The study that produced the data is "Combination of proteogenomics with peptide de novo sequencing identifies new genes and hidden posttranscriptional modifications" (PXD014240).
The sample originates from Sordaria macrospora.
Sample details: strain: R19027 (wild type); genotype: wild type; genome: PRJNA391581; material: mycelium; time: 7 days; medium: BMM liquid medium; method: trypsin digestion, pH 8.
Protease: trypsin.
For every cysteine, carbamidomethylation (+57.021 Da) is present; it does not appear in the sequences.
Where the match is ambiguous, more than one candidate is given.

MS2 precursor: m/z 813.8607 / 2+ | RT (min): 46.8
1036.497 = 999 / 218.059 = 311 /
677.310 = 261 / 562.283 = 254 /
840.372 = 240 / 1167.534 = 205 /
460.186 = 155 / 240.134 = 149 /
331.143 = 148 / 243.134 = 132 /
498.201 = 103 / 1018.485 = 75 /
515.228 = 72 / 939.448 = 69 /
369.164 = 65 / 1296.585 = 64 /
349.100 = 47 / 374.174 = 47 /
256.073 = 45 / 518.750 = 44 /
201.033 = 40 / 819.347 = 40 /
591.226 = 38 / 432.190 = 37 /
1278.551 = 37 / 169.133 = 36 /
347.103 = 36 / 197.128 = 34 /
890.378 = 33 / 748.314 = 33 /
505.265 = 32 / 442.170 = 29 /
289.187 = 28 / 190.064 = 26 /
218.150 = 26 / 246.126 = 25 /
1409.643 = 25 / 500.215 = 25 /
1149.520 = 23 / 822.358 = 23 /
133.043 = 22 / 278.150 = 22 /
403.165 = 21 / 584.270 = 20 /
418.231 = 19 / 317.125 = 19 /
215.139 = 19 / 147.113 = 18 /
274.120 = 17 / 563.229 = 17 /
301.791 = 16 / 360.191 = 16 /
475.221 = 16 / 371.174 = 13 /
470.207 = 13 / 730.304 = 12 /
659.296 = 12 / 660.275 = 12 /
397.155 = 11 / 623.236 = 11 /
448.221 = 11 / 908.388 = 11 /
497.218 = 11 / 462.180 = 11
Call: GCLEMPVYN[Deamidated]GSEAAK
Estimated confidence: almost certain, 99%
Modifications: deamidation on N9
Monoisotopic mass: 1625.7065 Da
Error: +0.2 ppm
Matched intensity: 79%
Source protein: Actin-related protein 2/3 complex subunit 5 (SMACR_09493, A0A8S8Z9M2)
Species: Sordaria macrospora
Neutral mass: 1625.707 Da
Interpreted peaks: 1036.497 y10 | 218.059 b2 | 677.310 y7 | 562.283 y6 | 840.372 y8 | 1167.534 y11 | 460.186 b4 | 331.143 b3 | 243.134 internal-LE | 1018.485 y10-H2O | 939.448 y9 | 1296.585 y12 | 374.174 internal-LEM | 518.750 y10 2+ | 591.226 b5 | 432.190 a4 | 169.133 internal-PV-CO | 197.128 internal-PV | 505.265 y5 | 289.187 y3 | 190.064 a2 | 218.150 y2 | 246.126 internal-CL-CO | 1149.520 y11-H2O | 822.358 y8-H2O | 133.043 imm(C(cam)) | 403.165 internal-CLE | 584.270 y11 2+ | 418.231 y4 | 215.139 internal-LE-CO | 147.113 y1 | 274.120 internal-CL | 563.229 a5 | 360.191 internal-PVY | 475.221 internal-PVYN[Deamidated] | 659.296 y7-H2O